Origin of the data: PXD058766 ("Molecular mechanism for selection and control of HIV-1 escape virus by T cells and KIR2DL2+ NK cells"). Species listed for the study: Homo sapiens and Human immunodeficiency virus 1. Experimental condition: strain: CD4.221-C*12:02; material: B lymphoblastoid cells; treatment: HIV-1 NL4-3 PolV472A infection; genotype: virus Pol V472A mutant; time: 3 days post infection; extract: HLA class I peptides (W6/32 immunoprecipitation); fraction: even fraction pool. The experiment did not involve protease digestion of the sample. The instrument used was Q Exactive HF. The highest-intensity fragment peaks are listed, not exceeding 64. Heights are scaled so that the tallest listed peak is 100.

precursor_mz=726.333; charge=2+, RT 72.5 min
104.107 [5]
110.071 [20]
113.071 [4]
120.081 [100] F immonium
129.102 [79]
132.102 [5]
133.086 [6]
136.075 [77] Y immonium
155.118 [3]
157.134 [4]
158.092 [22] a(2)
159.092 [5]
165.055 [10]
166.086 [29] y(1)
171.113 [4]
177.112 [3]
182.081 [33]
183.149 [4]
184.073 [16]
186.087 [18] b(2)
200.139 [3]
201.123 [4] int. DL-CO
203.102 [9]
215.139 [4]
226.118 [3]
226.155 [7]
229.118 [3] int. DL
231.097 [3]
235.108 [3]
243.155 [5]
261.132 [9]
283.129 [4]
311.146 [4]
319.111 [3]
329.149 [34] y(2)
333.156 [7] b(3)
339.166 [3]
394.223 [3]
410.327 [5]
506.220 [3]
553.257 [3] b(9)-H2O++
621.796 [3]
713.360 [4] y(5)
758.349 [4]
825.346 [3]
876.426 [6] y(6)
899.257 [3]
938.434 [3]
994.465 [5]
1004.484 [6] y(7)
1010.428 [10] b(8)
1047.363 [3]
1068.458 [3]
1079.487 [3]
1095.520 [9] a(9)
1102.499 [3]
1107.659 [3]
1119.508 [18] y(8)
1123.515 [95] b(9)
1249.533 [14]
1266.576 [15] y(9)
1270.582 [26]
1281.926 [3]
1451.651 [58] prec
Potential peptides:
1. NAFDQYRDLYF [very high, 99%]
Elemental formula: C68H90N16O20; Theoretical neutral mass: 1450.6517 Da; Matched intensity: 60%; Bonds covered: 8 of 10; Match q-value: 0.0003; Organism: Homo sapiens; Measured neutral mass: 1450.651 Da; Residues whose order the peaks leave open: N1-A2, R7-D8